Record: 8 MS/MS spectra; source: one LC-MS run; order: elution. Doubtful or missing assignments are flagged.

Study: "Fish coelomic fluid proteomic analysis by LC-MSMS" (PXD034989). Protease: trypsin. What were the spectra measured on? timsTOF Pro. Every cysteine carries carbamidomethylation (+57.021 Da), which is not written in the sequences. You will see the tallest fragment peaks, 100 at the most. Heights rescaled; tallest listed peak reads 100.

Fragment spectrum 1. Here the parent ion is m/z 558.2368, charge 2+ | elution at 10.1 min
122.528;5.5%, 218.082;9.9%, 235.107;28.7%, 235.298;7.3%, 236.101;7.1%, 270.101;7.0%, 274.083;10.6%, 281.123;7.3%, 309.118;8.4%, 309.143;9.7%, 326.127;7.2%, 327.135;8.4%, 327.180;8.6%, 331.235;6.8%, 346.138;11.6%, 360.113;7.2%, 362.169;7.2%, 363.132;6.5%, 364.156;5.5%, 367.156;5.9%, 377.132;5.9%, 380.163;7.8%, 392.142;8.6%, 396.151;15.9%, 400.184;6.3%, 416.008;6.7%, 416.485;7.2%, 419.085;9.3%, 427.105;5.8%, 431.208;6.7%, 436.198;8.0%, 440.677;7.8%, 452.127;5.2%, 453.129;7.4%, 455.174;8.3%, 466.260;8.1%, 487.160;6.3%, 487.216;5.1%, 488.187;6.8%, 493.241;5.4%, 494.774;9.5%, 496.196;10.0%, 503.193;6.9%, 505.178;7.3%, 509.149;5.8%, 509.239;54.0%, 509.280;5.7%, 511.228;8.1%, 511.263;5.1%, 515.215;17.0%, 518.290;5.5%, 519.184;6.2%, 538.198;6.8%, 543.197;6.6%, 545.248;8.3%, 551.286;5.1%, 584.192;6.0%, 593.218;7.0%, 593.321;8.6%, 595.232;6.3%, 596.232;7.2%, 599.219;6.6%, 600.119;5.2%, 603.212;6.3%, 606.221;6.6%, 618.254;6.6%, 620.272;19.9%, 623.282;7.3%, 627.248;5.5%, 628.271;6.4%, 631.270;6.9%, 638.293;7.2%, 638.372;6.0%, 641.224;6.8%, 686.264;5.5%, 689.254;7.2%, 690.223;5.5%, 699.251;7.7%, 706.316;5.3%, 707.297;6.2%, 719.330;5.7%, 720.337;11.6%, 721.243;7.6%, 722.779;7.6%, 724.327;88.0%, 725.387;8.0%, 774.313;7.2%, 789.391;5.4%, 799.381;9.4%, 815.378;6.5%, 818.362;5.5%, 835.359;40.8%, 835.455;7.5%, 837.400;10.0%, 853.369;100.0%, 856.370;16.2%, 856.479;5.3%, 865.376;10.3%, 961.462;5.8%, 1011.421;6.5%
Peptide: DFESQCTTK
Certainty: outside chance
Other possibilities: none in contention
Observed mass: 1114.459 Da
Marked peaks: a2 (235.107); int(CTT) (363.132); a3 (364.156); b3 (392.142); y4 (509.239); y5-NH3 (620.272); y6-H2O (706.316); y6-NH3 (707.297); y6 (724.327); y7-H2O (835.359); y7 (853.369)

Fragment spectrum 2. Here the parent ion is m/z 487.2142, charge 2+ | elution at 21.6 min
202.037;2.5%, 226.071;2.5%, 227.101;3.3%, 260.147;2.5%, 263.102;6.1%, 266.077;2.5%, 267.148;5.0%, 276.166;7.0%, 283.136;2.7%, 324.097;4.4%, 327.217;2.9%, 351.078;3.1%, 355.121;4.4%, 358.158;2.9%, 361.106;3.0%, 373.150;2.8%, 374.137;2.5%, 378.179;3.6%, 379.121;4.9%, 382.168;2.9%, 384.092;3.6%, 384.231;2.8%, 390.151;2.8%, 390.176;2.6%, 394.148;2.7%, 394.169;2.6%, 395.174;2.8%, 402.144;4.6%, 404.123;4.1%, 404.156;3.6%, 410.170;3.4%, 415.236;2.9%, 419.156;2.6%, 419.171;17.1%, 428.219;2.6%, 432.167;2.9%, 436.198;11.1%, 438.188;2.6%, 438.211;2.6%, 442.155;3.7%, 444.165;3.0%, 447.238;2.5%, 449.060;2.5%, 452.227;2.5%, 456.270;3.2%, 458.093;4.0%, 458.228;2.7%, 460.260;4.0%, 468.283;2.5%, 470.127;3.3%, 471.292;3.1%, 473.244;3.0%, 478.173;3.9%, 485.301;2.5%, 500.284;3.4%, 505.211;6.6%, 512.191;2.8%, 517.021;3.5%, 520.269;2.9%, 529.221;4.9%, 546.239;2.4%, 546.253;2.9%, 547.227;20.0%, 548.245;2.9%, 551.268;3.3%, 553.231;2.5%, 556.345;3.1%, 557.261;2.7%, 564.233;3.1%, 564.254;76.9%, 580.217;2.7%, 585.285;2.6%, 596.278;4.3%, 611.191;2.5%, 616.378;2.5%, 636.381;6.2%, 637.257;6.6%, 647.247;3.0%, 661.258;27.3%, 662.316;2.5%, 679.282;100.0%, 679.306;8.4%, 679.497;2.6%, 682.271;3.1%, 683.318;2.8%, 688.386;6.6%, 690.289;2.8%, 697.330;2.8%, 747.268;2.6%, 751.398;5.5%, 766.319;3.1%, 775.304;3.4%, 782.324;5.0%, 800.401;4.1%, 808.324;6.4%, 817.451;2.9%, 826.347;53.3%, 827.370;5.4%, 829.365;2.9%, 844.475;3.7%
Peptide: FFDQCTR
Certainty: probable
Other possibilities: none in contention
PTMs: only the fixed ones
Monoisotopic mass: 972.4124 Da
Cleavages seen: 5 of 6
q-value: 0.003
Observed mass: 972.414 Da
Marked peaks: int(FD) (263.102); a2 (267.148); y2 (276.166); int(DQC) (404.123); b3 (410.170); y3-NH3 (419.171); y3 (436.198); y4-H2O (546.239); y4-NH3 (547.227); y4 (564.254); y5 (679.282); y6 (826.347)

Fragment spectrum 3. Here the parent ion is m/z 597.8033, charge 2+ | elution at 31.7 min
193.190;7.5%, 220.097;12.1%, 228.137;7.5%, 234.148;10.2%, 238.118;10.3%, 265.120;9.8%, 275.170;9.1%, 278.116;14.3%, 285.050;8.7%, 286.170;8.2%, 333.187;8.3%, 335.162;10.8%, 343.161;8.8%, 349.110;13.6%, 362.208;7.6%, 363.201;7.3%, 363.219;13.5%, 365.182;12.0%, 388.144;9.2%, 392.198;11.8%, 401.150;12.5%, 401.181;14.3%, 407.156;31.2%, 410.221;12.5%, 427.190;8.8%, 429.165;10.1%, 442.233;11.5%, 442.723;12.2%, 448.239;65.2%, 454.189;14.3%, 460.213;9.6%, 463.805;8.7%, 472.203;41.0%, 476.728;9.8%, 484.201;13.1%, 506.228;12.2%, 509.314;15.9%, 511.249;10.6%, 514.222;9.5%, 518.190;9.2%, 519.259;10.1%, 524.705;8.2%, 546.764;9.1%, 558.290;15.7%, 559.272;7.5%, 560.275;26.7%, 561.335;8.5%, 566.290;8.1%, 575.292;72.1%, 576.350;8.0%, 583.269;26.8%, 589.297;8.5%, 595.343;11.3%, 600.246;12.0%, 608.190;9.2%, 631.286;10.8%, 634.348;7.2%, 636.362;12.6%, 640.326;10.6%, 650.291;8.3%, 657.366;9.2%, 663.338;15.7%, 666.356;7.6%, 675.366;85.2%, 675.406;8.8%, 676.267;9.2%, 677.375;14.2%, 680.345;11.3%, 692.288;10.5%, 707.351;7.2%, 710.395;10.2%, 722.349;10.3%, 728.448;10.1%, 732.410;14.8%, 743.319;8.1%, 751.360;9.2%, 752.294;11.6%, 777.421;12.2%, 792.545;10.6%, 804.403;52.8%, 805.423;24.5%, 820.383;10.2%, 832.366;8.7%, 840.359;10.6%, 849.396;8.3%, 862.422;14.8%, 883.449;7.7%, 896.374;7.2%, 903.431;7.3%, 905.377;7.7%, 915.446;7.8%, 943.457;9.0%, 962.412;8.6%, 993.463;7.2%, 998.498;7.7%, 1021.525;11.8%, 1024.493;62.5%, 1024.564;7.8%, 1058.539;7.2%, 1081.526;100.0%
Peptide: unassigned
Observed mass: 1193.592 Da

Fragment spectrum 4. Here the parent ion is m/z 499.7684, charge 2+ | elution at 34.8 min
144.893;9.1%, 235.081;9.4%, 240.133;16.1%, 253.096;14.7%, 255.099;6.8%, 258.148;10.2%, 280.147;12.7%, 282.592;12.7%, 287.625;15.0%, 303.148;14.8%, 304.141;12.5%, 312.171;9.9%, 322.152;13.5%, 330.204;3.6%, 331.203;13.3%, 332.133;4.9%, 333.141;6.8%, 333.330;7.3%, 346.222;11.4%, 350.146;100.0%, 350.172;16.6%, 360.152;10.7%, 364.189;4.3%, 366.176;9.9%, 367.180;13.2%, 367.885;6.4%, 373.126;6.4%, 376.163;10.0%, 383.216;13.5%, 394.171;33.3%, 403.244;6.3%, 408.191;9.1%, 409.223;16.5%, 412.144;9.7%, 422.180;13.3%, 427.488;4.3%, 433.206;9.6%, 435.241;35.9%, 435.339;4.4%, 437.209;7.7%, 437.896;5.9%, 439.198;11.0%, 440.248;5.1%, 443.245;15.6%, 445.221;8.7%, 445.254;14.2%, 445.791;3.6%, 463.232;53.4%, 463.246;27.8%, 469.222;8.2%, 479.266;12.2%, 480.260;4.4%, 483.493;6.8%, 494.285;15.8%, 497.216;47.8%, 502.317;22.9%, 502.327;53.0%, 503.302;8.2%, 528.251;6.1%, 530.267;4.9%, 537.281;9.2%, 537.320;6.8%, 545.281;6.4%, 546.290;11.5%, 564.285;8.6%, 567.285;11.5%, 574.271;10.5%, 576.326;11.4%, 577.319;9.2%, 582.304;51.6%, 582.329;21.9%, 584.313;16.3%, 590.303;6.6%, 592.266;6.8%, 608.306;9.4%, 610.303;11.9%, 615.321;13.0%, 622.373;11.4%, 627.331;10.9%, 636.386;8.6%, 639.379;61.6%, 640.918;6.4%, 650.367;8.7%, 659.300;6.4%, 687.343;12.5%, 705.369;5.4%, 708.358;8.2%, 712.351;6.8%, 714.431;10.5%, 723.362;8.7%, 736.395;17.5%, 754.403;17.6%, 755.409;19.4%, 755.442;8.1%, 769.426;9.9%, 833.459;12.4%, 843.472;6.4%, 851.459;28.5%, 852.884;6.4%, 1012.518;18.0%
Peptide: FPDHLLEK
Certainty: probable
Other possibilities: none in contention
PTMs: none
Monoisotopic mass: 997.5233 Da
Cleavages seen: 5 of 7
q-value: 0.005
Observed mass: 997.522 Da
Marked peaks: y2-H2O (258.148); b3 (360.152); b4 (497.216); y4 (502.327); a5 (582.304); b5 (610.303); y5 (639.379); b6-H2O (705.369); y6-H2O (736.395); y6 (754.403); y7-H2O (833.459); y7 (851.459)

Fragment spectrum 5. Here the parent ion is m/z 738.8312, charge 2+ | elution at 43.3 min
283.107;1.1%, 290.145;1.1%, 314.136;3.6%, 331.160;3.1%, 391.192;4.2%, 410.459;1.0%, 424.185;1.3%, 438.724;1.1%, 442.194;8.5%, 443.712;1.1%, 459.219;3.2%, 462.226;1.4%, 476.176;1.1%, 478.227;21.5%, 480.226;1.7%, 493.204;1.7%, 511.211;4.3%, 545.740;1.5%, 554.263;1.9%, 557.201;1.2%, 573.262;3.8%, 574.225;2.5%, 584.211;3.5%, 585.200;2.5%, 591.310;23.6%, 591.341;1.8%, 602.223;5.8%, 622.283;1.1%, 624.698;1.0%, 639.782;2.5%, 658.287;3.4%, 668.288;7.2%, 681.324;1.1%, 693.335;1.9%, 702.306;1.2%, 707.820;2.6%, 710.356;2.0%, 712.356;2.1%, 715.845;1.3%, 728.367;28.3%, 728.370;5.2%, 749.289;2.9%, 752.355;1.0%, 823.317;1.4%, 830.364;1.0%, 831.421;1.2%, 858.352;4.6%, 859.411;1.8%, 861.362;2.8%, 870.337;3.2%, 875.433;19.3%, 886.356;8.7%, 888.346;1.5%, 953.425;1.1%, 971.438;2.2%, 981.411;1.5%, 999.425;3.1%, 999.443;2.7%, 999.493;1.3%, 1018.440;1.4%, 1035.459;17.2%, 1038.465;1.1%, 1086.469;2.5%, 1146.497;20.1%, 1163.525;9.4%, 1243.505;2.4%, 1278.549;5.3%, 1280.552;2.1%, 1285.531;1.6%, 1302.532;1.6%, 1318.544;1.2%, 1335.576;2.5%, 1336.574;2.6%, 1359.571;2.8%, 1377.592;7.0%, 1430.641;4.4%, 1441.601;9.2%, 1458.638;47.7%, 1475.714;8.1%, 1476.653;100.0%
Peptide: (ac)-MGCASSIHISESR
Certainty: uncertain
Other possibilities: none in contention
Observed mass: 1475.648 Da
Marked peaks: y3 (391.192); y4 (478.227); y5 (591.310); y6-H2O (710.356); y6 (728.370); b7 (749.289); b8 (886.356); b9 (999.443); b10 (1086.469); b12 (1302.532); parent (1476.653)

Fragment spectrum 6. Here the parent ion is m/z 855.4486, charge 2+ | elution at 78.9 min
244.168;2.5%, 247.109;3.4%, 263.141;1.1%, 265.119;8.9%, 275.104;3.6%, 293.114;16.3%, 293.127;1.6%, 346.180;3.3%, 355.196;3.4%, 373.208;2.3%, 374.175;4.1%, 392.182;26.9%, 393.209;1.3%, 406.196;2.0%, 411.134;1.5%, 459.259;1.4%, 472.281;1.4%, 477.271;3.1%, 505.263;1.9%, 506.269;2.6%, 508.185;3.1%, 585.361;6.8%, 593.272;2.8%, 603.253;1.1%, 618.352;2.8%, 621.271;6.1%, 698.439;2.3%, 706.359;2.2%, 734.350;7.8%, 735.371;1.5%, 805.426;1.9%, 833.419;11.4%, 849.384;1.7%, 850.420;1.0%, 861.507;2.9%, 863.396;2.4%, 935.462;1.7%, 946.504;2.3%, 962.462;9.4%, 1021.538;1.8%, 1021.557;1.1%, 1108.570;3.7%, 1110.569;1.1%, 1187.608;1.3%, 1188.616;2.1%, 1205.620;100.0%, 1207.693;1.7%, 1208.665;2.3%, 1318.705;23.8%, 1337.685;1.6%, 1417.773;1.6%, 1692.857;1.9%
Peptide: EYVLPSCYILVEPK
Certainty: secure
Other possibilities: none in contention
PTMs: only the fixed ones
Monoisotopic mass: 1708.8746 Da
Cleavages seen: 11 of 13
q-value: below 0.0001
Observed mass: 1708.883 Da
Marked peaks: y2 (244.168); int(YV) (263.141); a2 (265.119); b2-H2O (275.104); b2 (293.114); y3-H2O (355.196); y3 (373.208); b3-H2O (374.175); b3 (392.182); int(SCY) (411.134); y4 (472.281); a4 (477.271); b4 (505.263); int(PSCY) (508.185); y5 (585.361); int(PSCYI) (621.271); y6 (698.439); int(PSCYIL) (734.350); b7 (849.384); y7 (861.507); y8 (1021.538); y9 (1108.570); y10-H2O (1187.608); y10 (1205.620); y11 (1318.705); b11 (1337.685); y12 (1417.773)

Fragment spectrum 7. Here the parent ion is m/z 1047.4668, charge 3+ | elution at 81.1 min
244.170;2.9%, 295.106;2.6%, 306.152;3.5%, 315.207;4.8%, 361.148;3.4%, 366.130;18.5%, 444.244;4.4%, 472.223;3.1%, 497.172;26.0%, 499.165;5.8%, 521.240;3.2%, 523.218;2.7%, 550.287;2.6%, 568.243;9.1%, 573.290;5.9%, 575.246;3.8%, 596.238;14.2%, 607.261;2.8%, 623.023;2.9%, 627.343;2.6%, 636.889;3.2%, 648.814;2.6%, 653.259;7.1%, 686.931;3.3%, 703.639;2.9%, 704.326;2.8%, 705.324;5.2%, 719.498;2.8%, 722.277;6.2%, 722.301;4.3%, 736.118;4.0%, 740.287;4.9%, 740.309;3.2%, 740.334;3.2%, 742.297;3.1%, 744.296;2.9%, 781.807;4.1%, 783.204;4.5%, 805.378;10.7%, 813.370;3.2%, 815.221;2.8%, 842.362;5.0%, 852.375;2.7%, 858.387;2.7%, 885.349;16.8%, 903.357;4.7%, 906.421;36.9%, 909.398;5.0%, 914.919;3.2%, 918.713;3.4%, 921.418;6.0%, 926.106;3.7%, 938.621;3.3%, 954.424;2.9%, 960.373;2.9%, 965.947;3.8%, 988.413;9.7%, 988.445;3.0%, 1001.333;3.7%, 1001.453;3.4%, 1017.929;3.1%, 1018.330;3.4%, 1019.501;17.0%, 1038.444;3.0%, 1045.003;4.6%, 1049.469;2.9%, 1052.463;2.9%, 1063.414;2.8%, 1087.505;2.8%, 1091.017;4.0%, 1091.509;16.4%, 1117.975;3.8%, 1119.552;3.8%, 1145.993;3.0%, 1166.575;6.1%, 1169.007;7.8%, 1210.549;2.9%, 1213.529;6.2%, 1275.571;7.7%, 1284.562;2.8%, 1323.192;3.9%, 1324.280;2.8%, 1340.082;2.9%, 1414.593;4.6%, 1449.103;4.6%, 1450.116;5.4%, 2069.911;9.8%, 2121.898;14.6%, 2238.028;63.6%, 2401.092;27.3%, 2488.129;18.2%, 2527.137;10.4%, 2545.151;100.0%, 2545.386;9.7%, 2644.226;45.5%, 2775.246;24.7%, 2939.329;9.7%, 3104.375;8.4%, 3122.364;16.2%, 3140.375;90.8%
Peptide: SDYMVGSYGPRPNEEYEFLTTMEEAPK
Certainty: secure
Other possibilities: none in contention
PTMs: none
Monoisotopic mass: 3139.3791 Da
Cleavages seen: 17 of 26
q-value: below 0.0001
Observed mass: 3139.379 Da
Marked peaks: y2 (244.170); y3 (315.207); b3 (366.130); y4 (444.244); b4 (497.172); a5 (568.243); y5 (573.290); b5 (596.238); b11++ (607.261); b6 (653.259); y6 (704.326); b7-H2O (722.277); b7 (740.287); y7 (805.378); b8-H2O (885.349); b8 (903.357); y8 (906.421); b9 (960.373); y9 (1019.501); y18++ (1091.017); b19++ (1117.975); y10 (1166.575); b11 (1213.529); b22-H2O++ (1275.571); b22++ (1284.562); b23-H2O++ (1340.082); b25++ (1449.103); b18 (2121.898); y19 (2238.028); y20 (2401.092); y21 (2488.129); y22-H2O (2527.137); y22 (2545.151); y23 (2644.226); y24 (2775.246); parent (3140.375)

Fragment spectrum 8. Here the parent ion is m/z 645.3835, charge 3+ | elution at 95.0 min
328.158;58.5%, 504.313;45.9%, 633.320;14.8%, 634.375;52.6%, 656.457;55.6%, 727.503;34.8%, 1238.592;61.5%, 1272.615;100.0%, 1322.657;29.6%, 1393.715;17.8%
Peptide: no peptide assigned
Observed mass: 1933.129 Da